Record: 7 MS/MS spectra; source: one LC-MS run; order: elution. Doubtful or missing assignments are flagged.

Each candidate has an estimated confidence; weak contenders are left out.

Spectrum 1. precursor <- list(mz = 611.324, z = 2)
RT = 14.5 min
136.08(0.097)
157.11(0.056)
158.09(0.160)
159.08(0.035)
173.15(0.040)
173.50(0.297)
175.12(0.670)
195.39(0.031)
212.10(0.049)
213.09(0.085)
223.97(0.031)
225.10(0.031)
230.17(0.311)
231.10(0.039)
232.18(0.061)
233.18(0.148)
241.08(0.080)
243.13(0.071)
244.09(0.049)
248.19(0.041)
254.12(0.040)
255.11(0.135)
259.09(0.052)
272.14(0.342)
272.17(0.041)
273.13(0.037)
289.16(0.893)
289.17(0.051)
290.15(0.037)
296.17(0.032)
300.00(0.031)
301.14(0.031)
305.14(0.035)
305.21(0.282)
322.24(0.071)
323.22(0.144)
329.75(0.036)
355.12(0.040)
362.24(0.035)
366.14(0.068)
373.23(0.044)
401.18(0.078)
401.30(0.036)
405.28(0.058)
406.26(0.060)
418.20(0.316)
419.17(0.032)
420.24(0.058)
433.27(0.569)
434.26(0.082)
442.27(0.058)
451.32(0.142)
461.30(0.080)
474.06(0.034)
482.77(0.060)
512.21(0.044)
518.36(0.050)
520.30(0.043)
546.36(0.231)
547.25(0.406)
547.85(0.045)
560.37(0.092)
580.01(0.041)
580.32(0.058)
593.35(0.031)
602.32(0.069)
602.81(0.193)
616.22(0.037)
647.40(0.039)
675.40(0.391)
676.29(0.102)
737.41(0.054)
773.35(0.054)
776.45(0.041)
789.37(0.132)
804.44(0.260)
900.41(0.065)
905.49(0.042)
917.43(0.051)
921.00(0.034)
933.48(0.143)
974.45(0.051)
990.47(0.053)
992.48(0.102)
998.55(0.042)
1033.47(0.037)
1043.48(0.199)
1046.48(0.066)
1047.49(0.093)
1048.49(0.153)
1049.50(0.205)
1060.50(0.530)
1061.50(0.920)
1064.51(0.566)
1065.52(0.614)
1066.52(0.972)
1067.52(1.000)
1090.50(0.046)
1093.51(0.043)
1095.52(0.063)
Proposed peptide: (tmtpro)-QIEEENR (50%) / (tmtpro)-QLEEENR (50%)
Annotation (top candidate): 289.16 (y2); 175.12 (y1); 433.27 (b1); 547.25 (y4); 675.40 (b3); 272.14 (y2-17); 418.20 (y3); 305.21 (whole tag); 804.44 (b4); 546.36 (b2); 602.81 (precursor-17^2); 158.09 (y1-17); 933.48 (b5); 789.37 (y6); 676.29 (y5); 401.18 (y3-17); 602.32 (precursor-18^2); 405.28 (a1); 157.11 (y1-18); 518.36 (a2); 905.49 (a5); 776.45 (a4); 647.40 (a3)

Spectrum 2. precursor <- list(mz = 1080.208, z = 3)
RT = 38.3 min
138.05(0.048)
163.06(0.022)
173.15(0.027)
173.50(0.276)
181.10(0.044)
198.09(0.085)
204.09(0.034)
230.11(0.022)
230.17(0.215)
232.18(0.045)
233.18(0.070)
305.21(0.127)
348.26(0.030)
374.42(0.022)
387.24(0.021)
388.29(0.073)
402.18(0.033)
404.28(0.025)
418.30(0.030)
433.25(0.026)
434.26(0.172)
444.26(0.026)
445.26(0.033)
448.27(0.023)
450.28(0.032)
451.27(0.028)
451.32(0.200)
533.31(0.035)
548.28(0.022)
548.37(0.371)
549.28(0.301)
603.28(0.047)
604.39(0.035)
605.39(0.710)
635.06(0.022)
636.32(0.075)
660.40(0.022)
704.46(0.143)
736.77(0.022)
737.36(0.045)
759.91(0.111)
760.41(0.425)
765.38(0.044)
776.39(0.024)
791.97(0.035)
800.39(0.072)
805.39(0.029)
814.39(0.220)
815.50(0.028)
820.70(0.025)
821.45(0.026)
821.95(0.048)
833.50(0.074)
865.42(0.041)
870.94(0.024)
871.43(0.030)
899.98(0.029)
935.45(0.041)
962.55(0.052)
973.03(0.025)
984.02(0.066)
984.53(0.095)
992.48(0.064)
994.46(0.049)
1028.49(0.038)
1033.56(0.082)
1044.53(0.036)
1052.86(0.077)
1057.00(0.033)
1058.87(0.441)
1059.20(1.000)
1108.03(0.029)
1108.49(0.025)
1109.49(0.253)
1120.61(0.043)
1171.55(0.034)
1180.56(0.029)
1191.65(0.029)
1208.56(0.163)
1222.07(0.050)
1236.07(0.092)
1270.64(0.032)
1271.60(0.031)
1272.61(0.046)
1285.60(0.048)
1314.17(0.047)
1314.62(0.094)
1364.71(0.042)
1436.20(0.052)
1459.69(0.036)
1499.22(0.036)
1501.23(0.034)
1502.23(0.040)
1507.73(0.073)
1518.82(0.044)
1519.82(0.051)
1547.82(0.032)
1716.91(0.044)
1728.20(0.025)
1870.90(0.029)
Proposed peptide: (tmtpro)-EDSTQEDVPAM(ox)PALENAGTEEVGPK(tmtpro) (90%)
PTMs: a TMTpro tag on the N-terminus, oxidation on M11 and a TMTpro tag on K25 | Bond coverage: 17 of 24 | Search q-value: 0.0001 | Order not fixed by the main ion series: P9-A13, L14-N16, G18-T19
Annotation: 1059.20 (precursor-64^3+i); 605.39 (y3); 1058.87 (precursor-64^3); 548.37 (y2); 549.28 (b2); 1109.49 (b7); 451.32 (y1); 434.26 (b1); 1208.56 (b8); 704.46 (y4); 305.21 (whole tag); 636.32 (b3); 833.50 (y5); 962.55 (y6); 994.46 (b6); 737.36 (b4); 1120.61 (y8); 865.42 (b5); 1459.69 (b11-64); 1547.82 (y12); 1180.56 (a8); 1191.65 (y9); 815.50 (y5-18); 230.11 (internal AGT)

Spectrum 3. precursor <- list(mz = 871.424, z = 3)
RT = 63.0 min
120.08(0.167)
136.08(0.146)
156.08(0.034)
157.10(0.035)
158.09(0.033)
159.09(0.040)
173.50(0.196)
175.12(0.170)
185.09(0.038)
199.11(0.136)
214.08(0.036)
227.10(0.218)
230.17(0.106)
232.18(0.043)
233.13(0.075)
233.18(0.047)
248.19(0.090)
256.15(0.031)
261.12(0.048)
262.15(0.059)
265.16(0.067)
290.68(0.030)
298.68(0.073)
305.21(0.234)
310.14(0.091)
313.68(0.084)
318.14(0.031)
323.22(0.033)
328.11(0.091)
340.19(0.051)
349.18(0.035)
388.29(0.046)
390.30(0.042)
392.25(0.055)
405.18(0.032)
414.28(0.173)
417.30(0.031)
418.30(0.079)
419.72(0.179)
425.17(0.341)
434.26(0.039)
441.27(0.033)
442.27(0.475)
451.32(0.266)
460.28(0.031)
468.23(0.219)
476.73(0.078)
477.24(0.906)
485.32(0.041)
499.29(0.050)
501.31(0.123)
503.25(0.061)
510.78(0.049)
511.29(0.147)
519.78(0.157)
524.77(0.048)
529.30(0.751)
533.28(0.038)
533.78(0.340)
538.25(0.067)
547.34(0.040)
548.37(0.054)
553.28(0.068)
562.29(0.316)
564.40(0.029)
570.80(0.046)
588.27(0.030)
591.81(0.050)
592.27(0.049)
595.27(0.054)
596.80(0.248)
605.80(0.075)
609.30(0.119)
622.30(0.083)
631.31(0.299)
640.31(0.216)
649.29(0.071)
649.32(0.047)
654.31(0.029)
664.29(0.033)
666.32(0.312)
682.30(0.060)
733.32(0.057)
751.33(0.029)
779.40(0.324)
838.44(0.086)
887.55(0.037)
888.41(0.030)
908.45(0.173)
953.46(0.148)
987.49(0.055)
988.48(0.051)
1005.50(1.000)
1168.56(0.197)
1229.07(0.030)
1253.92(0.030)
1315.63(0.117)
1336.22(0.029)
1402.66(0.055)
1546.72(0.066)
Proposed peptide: (tmtpro)-HSPPDDLGSSFYPELGPYSSR (99%)
PTMs: a TMTpro tag on the N-terminus | Bond coverage: 18 of 20 | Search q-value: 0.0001 | Source protein: Mannosidase, endo-alpha-like (Maneal, F1M1G2) | Order not fixed by the main ion series: P4-D5, P17-Y18
Annotation: 1005.50 (y9); 477.24 (b6^2); 529.30 (b2); 442.27 (b1); 425.17 (internal PPDD); 533.78 (b7^2); 779.40 (y7); 562.29 (b8^2); 666.32 (y6); 596.80 (b9-18^2); 305.21 (whole tag); 468.23 (b6-18^2); 227.10 (internal PE); 640.31 (b10-18^2); 1168.56 (y10); 419.72 (b5^2); 908.45 (y8); 414.28 (a1); 175.12 (y1); 120.08 (imm F); 953.46 (b6); 511.29 (b2-18); 136.08 (imm Y); 199.11 (internal PE-28); 501.31 (a2); 609.30 (y5); 1315.63 (y11); 310.14 (internal PPD); 328.11 (internal PDD); 838.44 (b5); 313.68 (b3^2); 605.80 (b9^2); 233.13 (internal YP-28); 649.29 (y6-17); 553.28 (b8-18^2); 538.25 (internal PPDDL); 265.16 (b2^2); 1546.72 (y14); 503.25 (y9^2); 262.15 (y2); 987.49 (y9-18); 1402.66 (y12); 595.27 (internal PPDDLG); 340.19 (internal PEL); 988.48 (y9-17); 592.27 (y5-17); 261.12 (internal YP); 524.77 (b7-18^2); 649.32 (b10^2); 185.09 (internal SP); 349.18 (y3); 157.10 (internal SP-28); 158.09 (y1-17); 405.18 (internal GPYS); 318.14 (internal GPY); 256.15 (b2-18^2)

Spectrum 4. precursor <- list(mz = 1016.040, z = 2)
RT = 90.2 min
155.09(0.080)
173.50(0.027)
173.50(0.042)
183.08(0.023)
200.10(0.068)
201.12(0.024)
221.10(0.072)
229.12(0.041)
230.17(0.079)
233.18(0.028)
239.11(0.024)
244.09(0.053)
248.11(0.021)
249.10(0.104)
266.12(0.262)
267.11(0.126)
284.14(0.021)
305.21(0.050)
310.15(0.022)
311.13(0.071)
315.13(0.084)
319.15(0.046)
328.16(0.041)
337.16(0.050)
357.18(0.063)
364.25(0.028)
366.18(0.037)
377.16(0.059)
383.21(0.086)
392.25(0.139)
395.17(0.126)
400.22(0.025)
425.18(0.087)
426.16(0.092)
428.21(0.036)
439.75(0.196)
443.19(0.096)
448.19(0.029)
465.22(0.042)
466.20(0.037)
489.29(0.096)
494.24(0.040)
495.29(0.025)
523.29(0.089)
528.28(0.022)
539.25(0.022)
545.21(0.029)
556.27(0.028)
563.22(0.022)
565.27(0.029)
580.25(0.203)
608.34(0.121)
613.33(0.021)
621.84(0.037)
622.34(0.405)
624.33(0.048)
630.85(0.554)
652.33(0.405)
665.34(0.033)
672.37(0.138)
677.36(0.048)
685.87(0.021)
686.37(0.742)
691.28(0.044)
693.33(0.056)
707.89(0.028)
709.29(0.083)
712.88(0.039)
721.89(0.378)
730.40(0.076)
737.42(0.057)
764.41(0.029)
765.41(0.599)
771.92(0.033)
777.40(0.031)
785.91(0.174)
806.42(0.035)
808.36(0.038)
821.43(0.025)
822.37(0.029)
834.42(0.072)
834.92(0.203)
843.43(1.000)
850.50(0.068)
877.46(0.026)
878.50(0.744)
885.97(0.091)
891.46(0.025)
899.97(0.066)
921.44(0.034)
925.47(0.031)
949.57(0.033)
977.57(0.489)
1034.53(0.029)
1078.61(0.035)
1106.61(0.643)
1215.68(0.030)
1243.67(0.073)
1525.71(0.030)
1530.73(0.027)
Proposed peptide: (tmtpro)-SMELLVEHQAQDILT (99%)
PTMs: a TMTpro tag on the N-terminus | Bond coverage: 13 of 14 | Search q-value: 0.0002 | Source protein: 26S proteasome non-ATPase regulatory subunit 13 (Psmd13, B0BN93) | Order not fixed by the main ion series: L14-T15
Annotation: 843.43 (b12^2); 878.50 (b5); 686.37 (b9^2); 1106.61 (b7); 765.41 (b4); 977.57 (b6); 622.34 (b8^2); 652.33 (b3); 721.89 (b10^2); 266.12 (internal HQ); 834.92 (b12-17^2); 785.91 (b11^2); 392.25 (b1); 395.17 (internal EHQ); 267.11 (internal EH); 249.10 (internal EH-18); 443.19 (internal QAQD); 523.29 (b2); 315.13 (internal AQD); 1243.67 (b8); 834.42 (b12-18^2); 200.10 (internal QA); 850.50 (a5); 899.97 (b13^2); 357.18 (internal QDI); 377.16 (internal EHQ-18); 737.42 (a4); 244.09 (internal QD); 305.21 (whole tag); 337.16 (internal HQA); 677.36 (b9-18^2); 624.33 (a3); 465.22 (internal HQAQ); 328.16 (internal QAQ); 229.12 (internal VE); 494.24 (internal VEHQ); 712.88 (b10-18^2); 466.20 (internal EHQA); 366.18 (internal VEH); 428.21 (internal AQDI); 1078.61 (a7); 949.57 (a6); 925.47 (y8); 777.40 (b11-17^2); 1215.68 (a8); 364.25 (a1); 891.46 (b13-17^2); 495.29 (a2); 201.12 (internal VE-28); 239.11 (internal EH-28); 613.33 (b8-18^2)

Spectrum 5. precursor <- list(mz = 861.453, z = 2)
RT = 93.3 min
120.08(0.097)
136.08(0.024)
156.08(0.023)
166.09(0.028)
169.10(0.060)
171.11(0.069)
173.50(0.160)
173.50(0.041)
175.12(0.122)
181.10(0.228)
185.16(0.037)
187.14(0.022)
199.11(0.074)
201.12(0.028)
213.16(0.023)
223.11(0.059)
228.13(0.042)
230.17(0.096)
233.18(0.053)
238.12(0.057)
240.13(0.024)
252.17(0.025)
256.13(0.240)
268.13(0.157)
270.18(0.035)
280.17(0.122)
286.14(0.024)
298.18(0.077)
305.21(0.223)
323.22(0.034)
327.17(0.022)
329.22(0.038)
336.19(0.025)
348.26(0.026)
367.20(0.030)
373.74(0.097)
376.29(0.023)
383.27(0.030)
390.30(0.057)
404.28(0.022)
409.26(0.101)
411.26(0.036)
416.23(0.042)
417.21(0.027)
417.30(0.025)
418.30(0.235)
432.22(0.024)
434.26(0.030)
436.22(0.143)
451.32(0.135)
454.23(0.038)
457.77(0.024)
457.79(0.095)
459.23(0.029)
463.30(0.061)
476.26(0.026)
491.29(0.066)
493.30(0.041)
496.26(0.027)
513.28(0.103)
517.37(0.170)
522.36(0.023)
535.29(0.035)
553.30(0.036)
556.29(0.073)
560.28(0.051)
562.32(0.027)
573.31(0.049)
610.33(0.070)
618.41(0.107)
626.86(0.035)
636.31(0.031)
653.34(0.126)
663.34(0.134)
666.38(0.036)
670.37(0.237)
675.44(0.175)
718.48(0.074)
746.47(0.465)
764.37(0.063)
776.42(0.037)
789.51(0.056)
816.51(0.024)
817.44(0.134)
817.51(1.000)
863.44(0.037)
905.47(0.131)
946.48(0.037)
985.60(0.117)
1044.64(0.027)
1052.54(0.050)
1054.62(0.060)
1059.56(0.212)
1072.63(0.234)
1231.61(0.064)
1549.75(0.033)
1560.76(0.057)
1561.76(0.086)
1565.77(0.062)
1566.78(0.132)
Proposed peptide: (tmtpro)-WGDIEFPPPFGR (99%)
PTMs: a TMTpro tag on the N-terminus | Bond coverage: 8 of 11 | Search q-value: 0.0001 | Source protein: ATP-citrate synthase (Acly, P16638) | Order not fixed by the main ion series: G2-D3, P9-G11
Annotation: 670.37 (y6); 305.21 (whole tag); 1059.56 (y9); 817.44 (y7); 663.34 (b3); 905.47 (b5); 653.34 (y6-17); 175.12 (y1); 120.08 (imm F); 556.29 (y5-17); 491.29 (b1); 1231.61 (y11); 463.30 (a1); 1052.54 (b6); 573.31 (y5); 776.42 (b4); 946.48 (y8); 459.23 (y4-17); 476.26 (y4)

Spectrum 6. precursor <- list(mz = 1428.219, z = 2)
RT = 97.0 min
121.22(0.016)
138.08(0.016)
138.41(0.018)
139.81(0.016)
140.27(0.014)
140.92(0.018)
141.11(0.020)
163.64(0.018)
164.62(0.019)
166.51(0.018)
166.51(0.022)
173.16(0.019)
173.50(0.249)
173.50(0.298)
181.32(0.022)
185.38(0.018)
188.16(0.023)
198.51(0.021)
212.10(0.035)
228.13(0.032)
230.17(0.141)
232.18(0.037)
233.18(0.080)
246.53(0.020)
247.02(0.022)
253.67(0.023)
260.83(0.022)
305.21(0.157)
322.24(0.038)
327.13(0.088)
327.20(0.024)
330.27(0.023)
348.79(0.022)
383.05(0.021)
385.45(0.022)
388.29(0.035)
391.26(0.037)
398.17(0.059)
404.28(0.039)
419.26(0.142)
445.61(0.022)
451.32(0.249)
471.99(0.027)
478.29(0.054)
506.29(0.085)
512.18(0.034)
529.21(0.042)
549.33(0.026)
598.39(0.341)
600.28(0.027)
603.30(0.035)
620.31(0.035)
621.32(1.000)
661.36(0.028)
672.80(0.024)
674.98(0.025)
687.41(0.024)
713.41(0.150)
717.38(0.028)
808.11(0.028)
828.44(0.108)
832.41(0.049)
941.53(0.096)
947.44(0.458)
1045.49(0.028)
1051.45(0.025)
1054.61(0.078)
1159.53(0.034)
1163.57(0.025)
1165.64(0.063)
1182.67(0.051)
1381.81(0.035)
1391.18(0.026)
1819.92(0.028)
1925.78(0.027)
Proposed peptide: (tmtpro)-NSDPNDPNGEMVVQLLDDFK(tmtpro) (99%)
PTMs: a TMTpro tag on the N-terminus and a TMTpro tag on K20 | Bond coverage: 12 of 19 | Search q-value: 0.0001 | Source protein: SRSF protein kinase 1 (Srpk1, A0A9K3Y6Q8) | Order not fixed by the main ion series: P4-N5, P7-V13
Annotation: 621.32 (b3); 947.44 (b6); 598.39 (y2); 451.32 (y1); 305.21 (whole tag); 713.41 (y3); 419.26 (b1); 828.44 (y4); 941.53 (y5); 327.13 (internal DPN); 506.29 (b2); 1054.61 (y6); 1165.64 (y7-17); 398.17 (internal PNGE); 478.29 (a2); 1182.67 (y7); 832.41 (b5); 529.21 (internal PNGEM); 391.26 (a1); 603.30 (b3-18); 212.10 (internal PN); 228.13 (internal VQ); 327.20 (internal VVQ)

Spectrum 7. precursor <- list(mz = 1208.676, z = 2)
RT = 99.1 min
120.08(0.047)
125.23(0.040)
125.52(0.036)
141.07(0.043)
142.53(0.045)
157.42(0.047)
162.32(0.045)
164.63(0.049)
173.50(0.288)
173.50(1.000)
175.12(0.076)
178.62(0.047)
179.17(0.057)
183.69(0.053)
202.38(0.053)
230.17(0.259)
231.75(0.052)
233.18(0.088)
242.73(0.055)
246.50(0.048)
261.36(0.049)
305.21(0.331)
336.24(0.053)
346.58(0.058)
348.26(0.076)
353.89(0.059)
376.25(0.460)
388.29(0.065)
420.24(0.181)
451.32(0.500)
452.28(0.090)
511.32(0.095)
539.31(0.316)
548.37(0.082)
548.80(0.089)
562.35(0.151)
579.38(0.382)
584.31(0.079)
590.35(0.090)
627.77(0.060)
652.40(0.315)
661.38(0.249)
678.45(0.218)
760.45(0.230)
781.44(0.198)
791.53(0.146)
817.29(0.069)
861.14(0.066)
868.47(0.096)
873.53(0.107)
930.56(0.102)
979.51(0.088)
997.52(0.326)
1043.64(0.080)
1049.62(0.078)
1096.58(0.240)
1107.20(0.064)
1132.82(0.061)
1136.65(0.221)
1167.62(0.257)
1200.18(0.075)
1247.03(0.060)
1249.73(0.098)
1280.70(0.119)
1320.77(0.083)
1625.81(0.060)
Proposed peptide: (tmtpro)-AYLESEVAISEELVQK(tmtpro) (99%)
PTMs: a TMTpro tag on the N-terminus and a TMTpro tag on K16 | Bond coverage: 14 of 15 | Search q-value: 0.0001 | Source protein: Reticulon-4 (Rtn4, Q9JK11) | Order not fixed by the main ion series: none
Annotation: 451.32 (y1); 376.25 (b1); 579.38 (y2); 305.21 (whole tag); 997.52 (b6); 539.31 (b2); 652.40 (b3); 1167.62 (b8); 1096.58 (b7); 1136.65 (y7); 678.45 (y3); 781.44 (b4); 562.35 (y2-17); 791.53 (y4); 1280.70 (b9); 1249.73 (y8); 868.47 (b5); 511.32 (a2); 979.51 (b6-18); 1320.77 (y9); 1049.62 (y6); 348.26 (a1); 1625.81 (b12)

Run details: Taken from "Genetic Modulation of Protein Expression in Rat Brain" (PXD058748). The sample was obtained from Rattus norvegicus. Sample details: material: whole brain. Proteins were digested with trypsin. Instrument: Orbitrap Fusion, HCD.